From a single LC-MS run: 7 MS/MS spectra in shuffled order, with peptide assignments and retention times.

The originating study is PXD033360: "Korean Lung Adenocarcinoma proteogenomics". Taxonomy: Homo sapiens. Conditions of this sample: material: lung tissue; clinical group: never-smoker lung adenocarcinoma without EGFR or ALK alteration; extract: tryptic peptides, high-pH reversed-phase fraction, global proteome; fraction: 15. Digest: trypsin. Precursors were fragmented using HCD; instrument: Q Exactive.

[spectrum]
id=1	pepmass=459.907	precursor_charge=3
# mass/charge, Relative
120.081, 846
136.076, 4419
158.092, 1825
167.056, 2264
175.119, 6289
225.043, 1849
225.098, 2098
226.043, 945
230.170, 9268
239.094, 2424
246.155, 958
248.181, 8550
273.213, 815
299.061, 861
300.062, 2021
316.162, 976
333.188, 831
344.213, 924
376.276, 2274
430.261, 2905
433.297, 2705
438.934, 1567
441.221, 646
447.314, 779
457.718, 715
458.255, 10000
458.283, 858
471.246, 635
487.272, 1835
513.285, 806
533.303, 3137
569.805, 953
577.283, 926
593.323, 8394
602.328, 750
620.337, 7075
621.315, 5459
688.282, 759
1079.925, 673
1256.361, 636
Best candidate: (+229.16)-GGNYHSSLGTR
P(correct): 99%
Explained peaks: 175.119 (y(1)), 333.188 (y(3)), 533.303 (y(5)), 620.337 (y(6)), 344.213 (b(2)), 458.255 (b(3)), 621.315 (b(4)), 158.092 (y(1)-NH3), 316.162 (y(3)-NH3), 602.328 (y(6)-H2O), 457.718 (b(7)-H2O(2+)), 430.261 (a(3)), 593.323 (a(4)), 225.098 (internal HS), 136.076 (imm. Y), 230.170 (cleaved tag)
Elution time: 76.5 minutes

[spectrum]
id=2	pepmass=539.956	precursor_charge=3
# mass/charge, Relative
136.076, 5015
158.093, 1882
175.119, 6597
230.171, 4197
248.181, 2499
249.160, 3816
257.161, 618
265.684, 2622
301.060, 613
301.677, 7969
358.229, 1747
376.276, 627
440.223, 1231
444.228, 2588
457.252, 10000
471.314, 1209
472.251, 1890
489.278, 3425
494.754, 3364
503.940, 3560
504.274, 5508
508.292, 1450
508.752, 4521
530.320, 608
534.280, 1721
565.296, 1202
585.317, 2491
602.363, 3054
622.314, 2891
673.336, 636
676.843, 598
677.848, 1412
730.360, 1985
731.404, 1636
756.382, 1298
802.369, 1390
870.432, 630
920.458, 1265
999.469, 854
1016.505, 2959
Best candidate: (+229.16)-RTDNGNELNTVR
P(correct): 99%
Explained peaks: 175.119 (y(1)), 489.278 (y(4)), 602.363 (y(5)), 731.404 (y(6)), 301.677 (b(3)(2+)), 444.228 (b(6)(2+)), 1016.505 (b(7)), 508.752 (b(7)(2+)), 565.296 (b(8)(2+)), 622.314 (b(9)(2+)), 158.093 (y(1)-NH3), 257.161 (y(2)-NH3), 472.251 (y(4)-NH3), 585.317 (b(3)-NH3), 756.382 (b(5)-NH3), 870.432 (b(6)-NH3), 999.469 (b(7)-NH3), 534.280 (precursor-NH3(3+)), 230.171 (cleaved tag)
Elution time: 82.0 minutes

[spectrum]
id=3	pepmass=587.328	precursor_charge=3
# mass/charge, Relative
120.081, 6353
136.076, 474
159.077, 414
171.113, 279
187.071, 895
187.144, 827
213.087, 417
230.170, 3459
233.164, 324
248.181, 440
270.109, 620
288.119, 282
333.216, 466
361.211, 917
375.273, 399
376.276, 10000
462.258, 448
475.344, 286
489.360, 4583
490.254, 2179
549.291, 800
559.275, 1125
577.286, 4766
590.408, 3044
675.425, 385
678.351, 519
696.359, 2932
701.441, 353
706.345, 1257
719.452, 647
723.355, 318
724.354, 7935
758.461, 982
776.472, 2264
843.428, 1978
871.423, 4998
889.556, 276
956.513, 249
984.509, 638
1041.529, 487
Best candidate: (+229.16)-MESFFLGETLK(+229.16)
P(correct): 99%
Explained peaks: 376.276 (y(1)), 489.360 (y(2)), 590.408 (y(3)), 719.452 (y(4)), 776.472 (y(5)), 889.556 (y(6)), 361.211 (b(1)), 490.254 (b(2)), 577.286 (b(3)), 724.354 (b(4)), 871.423 (b(5)), 984.509 (b(6)), 1041.529 (b(7)), 701.441 (y(4)-H2O), 758.461 (y(5)-H2O), 559.275 (b(3)-H2O), 706.345 (b(4)-H2O), 333.216 (a(1)), 462.258 (a(2)), 549.291 (a(3)), 696.359 (a(4)), 843.428 (a(5)), 956.513 (a(6)), 159.077 (internal GE-CO), 171.113 (internal LG), 187.071 (internal GE), 270.109 (internal GET-H2O), 288.119 (internal GET), 120.081 (imm. F), 230.170 (cleaved tag)
Elution time: 171.5 minutes

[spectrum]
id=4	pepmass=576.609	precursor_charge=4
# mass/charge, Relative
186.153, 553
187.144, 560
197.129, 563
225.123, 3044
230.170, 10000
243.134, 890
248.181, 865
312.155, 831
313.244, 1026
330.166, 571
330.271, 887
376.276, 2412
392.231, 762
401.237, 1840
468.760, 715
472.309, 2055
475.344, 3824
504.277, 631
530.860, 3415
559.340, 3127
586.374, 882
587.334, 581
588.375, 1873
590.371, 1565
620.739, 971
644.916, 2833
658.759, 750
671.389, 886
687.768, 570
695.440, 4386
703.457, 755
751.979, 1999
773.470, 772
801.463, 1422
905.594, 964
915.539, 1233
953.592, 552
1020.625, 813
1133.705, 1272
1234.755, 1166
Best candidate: (+42.01)-SLSNK(+229.16)LTLDK(+229.16)LDVK(+229.16)
P(correct): 99%
Explained peaks: 376.276 (y(1)), 475.344 (y(2)), 590.371 (y(3)), 703.457 (y(4)), 530.860 (y(5)(2+)), 588.375 (y(6)(2+)), 644.916 (y(7)(2+)), 695.440 (y(8)(2+)), 751.979 (y(9)(2+)), 620.739 (y(10)(3+)), 658.759 (y(11)(3+)), 687.768 (y(12)(3+)), 243.134 (b(2)), 330.166 (b(3)), 801.463 (b(5)), 401.237 (b(5)(2+)), 225.123 (b(2)-H2O), 312.155 (b(3)-H2O), 392.231 (b(5)-H2O(2+)), 773.470 (a(5)), 472.309 (internal NK(+229.16)), 559.340 (internal SNK(+229.16)), 586.374 (internal LDK(+229.16)), 230.170 (cleaved tag)
Elution time: 154.8 minutes

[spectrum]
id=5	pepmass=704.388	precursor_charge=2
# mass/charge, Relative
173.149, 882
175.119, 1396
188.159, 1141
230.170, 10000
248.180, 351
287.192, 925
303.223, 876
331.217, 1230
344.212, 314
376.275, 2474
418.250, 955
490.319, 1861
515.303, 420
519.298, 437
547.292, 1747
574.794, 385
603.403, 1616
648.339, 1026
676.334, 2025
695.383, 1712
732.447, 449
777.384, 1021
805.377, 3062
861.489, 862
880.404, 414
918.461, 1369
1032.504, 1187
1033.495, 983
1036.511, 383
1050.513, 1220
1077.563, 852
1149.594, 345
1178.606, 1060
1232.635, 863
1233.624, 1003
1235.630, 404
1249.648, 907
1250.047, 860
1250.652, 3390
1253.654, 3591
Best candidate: (+229.16)-TSEEELNK(+229.16)
P(correct): 99%
Explained peaks: 376.275 (y(1)), 490.319 (y(2)), 603.403 (y(3)), 732.447 (y(4)), 861.489 (y(5)), 1077.563 (y(7)), 331.217 (b(1)), 418.250 (b(2)), 547.292 (b(3)), 676.334 (b(4)), 805.377 (b(5)), 918.461 (b(6)), 1032.504 (b(7)), 303.223 (a(1)), 519.298 (a(3)), 648.339 (a(4)), 777.384 (a(5)), 695.383 (precursor-H2O(2+)), 230.170 (cleaved tag)
Elution time: 101.7 minutes

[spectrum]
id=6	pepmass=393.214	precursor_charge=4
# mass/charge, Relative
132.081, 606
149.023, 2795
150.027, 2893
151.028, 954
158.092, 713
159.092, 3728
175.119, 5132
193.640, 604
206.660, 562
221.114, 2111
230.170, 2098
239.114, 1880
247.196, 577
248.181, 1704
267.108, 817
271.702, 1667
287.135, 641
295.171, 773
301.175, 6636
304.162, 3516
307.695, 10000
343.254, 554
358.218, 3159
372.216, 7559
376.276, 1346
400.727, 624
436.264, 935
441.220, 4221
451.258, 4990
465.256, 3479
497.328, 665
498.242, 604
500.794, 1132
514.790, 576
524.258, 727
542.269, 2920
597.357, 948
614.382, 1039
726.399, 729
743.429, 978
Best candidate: (+229.16)-RLDEWVTHER
P(correct): 99%
Explained peaks: 175.119 (y(1)), 304.162 (y(2)), 441.220 (y(3)), 221.114 (y(3)(2+)), 542.269 (y(4)), 193.640 (b(1)(2+)), 614.382 (b(3)), 307.695 (b(3)(2+)), 743.429 (b(4)), 372.216 (b(4)(2+)), 465.256 (b(5)(2+)), 514.790 (b(6)(2+)), 158.092 (y(1)-NH3), 287.135 (y(2)-NH3), 524.258 (y(4)-H2O), 597.357 (b(3)-NH3), 726.399 (b(4)-NH3), 239.114 (internal TH), 267.108 (internal HE), 159.092 (imm. W), 230.170 (cleaved tag)
Elution time: 110.7 minutes

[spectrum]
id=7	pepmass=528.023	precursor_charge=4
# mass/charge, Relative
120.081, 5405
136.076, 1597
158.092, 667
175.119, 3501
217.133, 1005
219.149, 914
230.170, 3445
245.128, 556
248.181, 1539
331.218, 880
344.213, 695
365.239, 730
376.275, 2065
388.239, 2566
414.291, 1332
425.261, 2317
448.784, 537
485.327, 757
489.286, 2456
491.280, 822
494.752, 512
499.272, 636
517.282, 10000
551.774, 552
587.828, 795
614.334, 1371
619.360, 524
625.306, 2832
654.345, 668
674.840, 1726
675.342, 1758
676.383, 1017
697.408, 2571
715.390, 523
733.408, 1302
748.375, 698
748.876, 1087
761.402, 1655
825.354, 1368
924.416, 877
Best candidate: (+229.16)-TGEPFVFNYREDLHR
P(correct): 99%
Explained peaks: 175.119 (y(1)), 425.261 (y(3)), 494.752 (y(7)(2+)), 551.774 (y(8)(2+)), 625.306 (y(9)(2+)), 674.840 (y(10)(2+)), 748.375 (y(11)(2+)), 331.218 (b(1)), 388.239 (b(2)), 517.282 (b(3)), 614.334 (b(4)), 761.402 (b(5)), 158.092 (y(1)-NH3), 499.272 (b(3)-H2O), 489.286 (a(3)), 733.408 (a(5)), 217.133 (internal PF-CO), 245.128 (internal PF), 120.081 (imm. F), 136.076 (imm. Y), 230.170 (cleaved tag), 675.342 (y(10)(2+)+i), 748.876 (y(11)(2+)+i)
Elution time: 135.6 minutes